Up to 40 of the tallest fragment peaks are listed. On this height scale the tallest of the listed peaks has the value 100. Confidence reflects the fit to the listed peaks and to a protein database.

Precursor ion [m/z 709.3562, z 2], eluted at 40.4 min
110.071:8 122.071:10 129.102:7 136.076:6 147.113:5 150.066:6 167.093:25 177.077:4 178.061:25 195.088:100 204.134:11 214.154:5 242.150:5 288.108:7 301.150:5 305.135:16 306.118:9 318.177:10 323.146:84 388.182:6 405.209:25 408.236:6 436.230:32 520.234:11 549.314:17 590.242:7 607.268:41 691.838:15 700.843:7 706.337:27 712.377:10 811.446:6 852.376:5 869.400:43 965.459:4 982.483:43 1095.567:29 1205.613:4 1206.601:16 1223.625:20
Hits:
* GHQILYVSDSNGK (prob. 99%)
Elemental formula: C61H96N18O21
Theoretical neutral mass: 1416.6997 Da
Share of listed intensity explained: 91%
Bond coverage: 11 of 12
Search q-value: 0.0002
From protein: Prolyl oligopeptidase family protein (PBR_2222, D8DWZ4)
Residues: 51-63
Species: Segatella baroniae
Stretches of unproven order: G1-H2
Peak labels: b2 (195.088), b3 (323.146), y9 (982.483), y8 (869.400), y6 (607.268), b4 (436.230), y10 (1095.567), y7 (706.337), y4 (405.209), a2 (167.093), y11 (1223.625), b5 (549.314), b3-H2O (305.135), y11-NH3 (1206.601), y2 (204.134), y5 (520.234), b6 (712.377), y3 (318.177), b3-NH3 (306.118), H immonium (110.071), y6-NH3 (590.242), y1-H2O (129.102), prec-NH3++ (700.843), y4-NH3 (388.182), a4 (408.236), b7 (811.446), Y immonium (136.076), internal-QI (242.150), y3-NH3 (301.150), y1 (147.113), internal-QI-CO (214.154), y8-NH3 (852.376), y9-NH3 (965.459), b2-H2O (177.077), y11-H2O (1205.613)

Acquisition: This one is from Segatella baroniae B14. Prevotella bryantii B14 was grown anaerobically with or without monensin (ethanol vehicle control) and sampled over 72 h for label-free proteomics. The design compares monensin-treated and control cultures across time points, with triplicate cultures. Recorded for this sample: strain: B14; material: cells; medium: M2-B. Digest: trypsin. Spectra were acquired by HCD fragmentation; the instrument was Q Exactive HF.